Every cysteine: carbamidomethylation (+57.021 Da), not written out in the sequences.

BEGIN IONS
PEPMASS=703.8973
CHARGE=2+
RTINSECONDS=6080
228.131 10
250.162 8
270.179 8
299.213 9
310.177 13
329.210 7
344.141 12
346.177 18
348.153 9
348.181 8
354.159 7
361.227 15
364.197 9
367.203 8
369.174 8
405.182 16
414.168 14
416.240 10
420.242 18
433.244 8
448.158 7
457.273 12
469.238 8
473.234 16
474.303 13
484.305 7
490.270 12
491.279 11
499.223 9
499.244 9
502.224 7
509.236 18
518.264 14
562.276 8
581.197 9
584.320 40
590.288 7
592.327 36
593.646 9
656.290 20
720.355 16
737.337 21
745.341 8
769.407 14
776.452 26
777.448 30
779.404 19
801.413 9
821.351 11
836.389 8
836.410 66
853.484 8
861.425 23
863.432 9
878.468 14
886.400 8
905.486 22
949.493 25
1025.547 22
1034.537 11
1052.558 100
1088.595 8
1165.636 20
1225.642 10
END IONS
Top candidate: LGAIFEAITASVSK
P(correct): 0.99
Mods: none; Calculated mass: 1405.7817 Da; Backbone bonds with an ion: 7 of 13; Protein: Apolipoprotein A-Ib (apoa1b, A0A8C9ZIM2); Residues: 247-260; Measured neutral mass: 1405.780 Da
Assignments:
| m/z | ion |
|---|---|
| 420.242 | y4 |
| 491.279 | y5 |
| 592.327 | y6 |
| 776.452 | y8 |
| 905.486 | y9 |
| 1052.558 | y10 |
| 1165.636 | y11 |
| 1034.537 | y10-18 |
| 518.264 | y10-17(2+) |
| 348.153 | int(FEA) |
Likely interfering peptide: DLDPNTVMYLISYIYYK (3+), giving y2 310.177, b3 344.141, y3 473.234, y6 836.410, y7 949.493, y9 1225.642

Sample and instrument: Cleavage enzyme: trypsin. The mass spectrometer used for acquisition was timsTOF Pro.